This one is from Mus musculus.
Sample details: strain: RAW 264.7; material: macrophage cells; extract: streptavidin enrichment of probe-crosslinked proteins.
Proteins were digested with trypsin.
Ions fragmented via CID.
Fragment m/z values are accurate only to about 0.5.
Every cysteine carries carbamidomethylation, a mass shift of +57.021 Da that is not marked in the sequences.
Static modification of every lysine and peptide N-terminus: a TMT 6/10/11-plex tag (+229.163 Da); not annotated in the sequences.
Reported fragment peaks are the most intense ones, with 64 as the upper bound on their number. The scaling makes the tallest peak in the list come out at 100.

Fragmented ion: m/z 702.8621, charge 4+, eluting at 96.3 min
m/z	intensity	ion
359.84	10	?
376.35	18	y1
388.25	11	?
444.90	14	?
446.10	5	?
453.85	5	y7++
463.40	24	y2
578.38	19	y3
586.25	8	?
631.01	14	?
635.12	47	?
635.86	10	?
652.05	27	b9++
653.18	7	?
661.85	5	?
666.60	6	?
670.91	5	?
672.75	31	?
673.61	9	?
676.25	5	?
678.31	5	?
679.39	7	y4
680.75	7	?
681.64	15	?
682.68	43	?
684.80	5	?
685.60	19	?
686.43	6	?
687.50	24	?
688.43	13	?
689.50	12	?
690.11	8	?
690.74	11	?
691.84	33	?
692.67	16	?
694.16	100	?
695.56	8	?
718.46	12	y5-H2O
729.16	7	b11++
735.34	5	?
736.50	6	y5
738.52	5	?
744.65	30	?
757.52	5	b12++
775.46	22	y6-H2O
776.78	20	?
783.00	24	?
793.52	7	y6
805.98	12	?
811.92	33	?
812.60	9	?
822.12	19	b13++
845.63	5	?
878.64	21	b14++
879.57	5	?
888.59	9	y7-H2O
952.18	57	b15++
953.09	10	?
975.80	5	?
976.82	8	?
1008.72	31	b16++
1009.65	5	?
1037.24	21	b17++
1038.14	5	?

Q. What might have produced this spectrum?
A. YLNRDPEGQPGGELM(+15.99)LGGTDSK
Posterior probability: 98%
Could also be: none

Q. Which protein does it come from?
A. Cathepsin D (Ctsd, P18242), residues 230 to 251 (other genes whose proteins hold it: 1).

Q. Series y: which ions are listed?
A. y1, y2, y3, y4, y5, y6 and y7.